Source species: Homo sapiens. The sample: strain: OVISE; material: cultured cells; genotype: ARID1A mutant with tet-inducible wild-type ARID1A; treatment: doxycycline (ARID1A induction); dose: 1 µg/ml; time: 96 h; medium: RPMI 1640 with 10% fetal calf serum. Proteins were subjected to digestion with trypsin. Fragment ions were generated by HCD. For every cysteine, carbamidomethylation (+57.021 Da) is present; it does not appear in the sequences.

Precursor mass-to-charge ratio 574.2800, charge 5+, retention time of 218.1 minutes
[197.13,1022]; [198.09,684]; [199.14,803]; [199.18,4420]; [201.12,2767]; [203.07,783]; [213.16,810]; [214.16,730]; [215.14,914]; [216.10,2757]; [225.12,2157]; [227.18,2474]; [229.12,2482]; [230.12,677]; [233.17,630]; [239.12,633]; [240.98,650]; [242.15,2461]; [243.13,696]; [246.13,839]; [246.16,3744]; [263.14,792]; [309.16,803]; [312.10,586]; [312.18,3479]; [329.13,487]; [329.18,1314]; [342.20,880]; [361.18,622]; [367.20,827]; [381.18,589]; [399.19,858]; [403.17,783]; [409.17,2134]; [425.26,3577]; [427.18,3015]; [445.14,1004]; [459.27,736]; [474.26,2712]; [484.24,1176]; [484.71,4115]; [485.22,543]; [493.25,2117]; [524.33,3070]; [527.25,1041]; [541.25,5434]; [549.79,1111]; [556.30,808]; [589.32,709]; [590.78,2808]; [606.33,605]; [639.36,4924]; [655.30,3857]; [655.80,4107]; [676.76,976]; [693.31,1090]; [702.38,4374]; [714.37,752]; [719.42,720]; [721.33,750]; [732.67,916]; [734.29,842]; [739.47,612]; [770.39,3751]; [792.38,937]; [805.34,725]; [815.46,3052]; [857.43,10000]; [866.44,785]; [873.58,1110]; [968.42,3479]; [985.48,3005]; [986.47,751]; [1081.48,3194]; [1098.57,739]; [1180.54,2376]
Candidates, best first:
  DLAHCHAYLVEMSQ(+0.98)LLQSMDVLHR (moderate)
  DLAHCHAYLVEMSQLLQSMDVLHR as its M+1 isotope (very weak)
Species: Homo sapiens; Measured neutral mass: 2866.364 Da
Peak assignments for the first candidate:
  857.43 y7
  541.25 b9++
  639.36 y5
  199.18 LL-CO internal
  484.71 b8++
  655.30 b11++
  770.39 y6
  425.26 y3
  312.18 y2
  1081.48 b9
  524.33 y4
  985.48 y8
  590.78 b10++
  201.12 a2
  216.10 QS internal
  229.12 b2
  227.18 LL internal
  242.15 LQ internal
  1180.54 b10
  493.25 y8++
  329.18 LQS internal
  484.24 y8-H2O++
  549.79 y9++
  215.14 Q(+0.98)L-CO internal
  342.20 LVE internal
  734.29 b6
  213.16 LV internal
  403.17 b7++
  714.37 y12++
  1098.57 y9
  214.16 LQ-CO internal
  805.34 b7
  243.13 Q(+0.98)L internal
  198.09 QS-H2O internal
  606.33 y10++